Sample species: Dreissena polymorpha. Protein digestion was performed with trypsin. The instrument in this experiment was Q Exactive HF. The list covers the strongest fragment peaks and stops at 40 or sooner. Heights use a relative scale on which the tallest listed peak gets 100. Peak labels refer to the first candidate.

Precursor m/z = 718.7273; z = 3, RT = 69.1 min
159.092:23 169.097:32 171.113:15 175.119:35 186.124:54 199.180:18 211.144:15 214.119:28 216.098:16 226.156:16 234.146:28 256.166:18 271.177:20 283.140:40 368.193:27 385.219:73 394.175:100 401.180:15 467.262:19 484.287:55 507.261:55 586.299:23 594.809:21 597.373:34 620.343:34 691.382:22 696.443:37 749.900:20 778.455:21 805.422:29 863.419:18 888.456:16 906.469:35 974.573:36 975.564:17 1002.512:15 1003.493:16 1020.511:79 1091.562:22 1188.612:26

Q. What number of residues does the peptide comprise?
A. It contains 20 residues.

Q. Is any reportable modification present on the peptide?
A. Yes. Modification(s): carbamylation on K3 and carbamidomethylation on C18.

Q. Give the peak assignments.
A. y3 394.175, y9 1020.511, b3 385.219, b4 484.287, y4 507.261, a2 186.124, NPA internal 283.140, b6 696.443, y8 906.469, y5 620.343, b5 597.373, PA internal 169.097, y7 805.422, b2 214.119, y2 234.146, b3-NH3 368.193, y11 1188.612, y11-NH3(2+) 586.299, y10 1091.562, y6 691.382, y11(2+) 594.809, VK(+43.01) internal 271.177, b4-NH3 467.262, VVG internal 256.166, y8-H2O 888.456, NT internal 216.098, y9-NH3 1003.493, ANTN internal 401.180, y9-H2O 1002.512

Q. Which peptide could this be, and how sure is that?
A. NVK(+43.01)VIVVGNPANTNALIC(+57.02)SK
Assignment confidence: good, 90%

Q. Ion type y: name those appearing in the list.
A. y2, y3, y4, y5, y6, y7, y8, y9, y10 and y11.

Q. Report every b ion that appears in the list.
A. b2, b3, b4, b5 and b6.

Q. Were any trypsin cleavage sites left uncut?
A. None.

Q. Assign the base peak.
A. The peak at m/z 394.175 belongs to y3, i.e. the last 3 residues (CSK), charge 1+.